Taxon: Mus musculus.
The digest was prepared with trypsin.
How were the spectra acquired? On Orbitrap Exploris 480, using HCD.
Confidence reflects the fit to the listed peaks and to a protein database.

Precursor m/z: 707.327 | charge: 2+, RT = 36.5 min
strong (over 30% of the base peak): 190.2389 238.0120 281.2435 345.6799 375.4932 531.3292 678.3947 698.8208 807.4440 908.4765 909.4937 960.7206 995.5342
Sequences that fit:
* EDSSSTEFVEKR: probable, 90%
Modifications: none
Theoretical neutral mass: 1412.6420 Da
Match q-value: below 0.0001
Ions assigned: 531.3292 = y4, 678.3947 = y5, 807.4440 = y6, 908.4765 = y7, 995.5342 = y8, 698.8208 = precursor-NH3^2+